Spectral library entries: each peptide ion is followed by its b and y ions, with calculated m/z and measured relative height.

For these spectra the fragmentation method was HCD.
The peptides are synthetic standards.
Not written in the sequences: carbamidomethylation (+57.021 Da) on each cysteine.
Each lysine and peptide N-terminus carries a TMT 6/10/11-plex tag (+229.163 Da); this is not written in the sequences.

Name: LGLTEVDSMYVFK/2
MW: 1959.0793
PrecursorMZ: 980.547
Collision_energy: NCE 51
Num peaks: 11
343.254 79 b1
376.276 29 y1
400.276 100 b2
513.360 47 b3
523.344 15 y2
614.407 26 b4
622.413 5 y3
743.450 32 b5
842.518 5 b6
957.545 23 b7
1044.578 5 b8

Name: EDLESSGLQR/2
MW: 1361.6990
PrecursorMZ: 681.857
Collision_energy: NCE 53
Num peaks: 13
175.119 49 y1
303.178 5 y2
359.213 24 b1
473.283 2 y4
474.240 100 b2
560.315 5 y5
587.324 28 b3
647.347 6 y6
716.366 19 b4
776.390 1 y7
803.398 8 b5
889.474 3 y8
947.452 3 b7

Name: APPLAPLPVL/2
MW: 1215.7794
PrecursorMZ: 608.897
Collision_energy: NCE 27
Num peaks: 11
231.170 3 y2
301.207 6 b1
328.223 100 y3
398.260 1 b2
441.307 2 y4
538.360 15 y5
608.397 22 b4
609.397 10 y6
679.434 62 b5
776.487 2 b6
889.571 80 b7

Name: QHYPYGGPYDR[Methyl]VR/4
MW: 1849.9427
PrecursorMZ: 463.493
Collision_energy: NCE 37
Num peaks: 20
175.119 14 y1
222.656 9 y3²⁺
248.147 19 b2²⁺
274.187 3 y2
329.679 4 b3²⁺
358.229 66 b1
398.540 5 y10³⁺
410.227 4 y6²⁺
438.738 4 y7²⁺
444.304 7 y3
467.249 26 y8²⁺
495.288 100 b2
548.780 44 y9²⁺
559.331 1 y4
597.307 60 y10²⁺
658.351 8 b3
678.838 1 y11²⁺
819.447 1 y6
918.467 1 b5
933.490 1 y8

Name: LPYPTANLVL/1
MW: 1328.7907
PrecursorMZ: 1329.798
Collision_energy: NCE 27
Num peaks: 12
343.254 44 b1
440.307 6 b2
603.370 69 b3
700.423 2 b4
727.435 34 y7
801.471 17 b5
872.508 28 b6
890.498 3 y8
986.551 27 b7
987.551 100 y9
1099.635 50 b8
1198.703 73 b9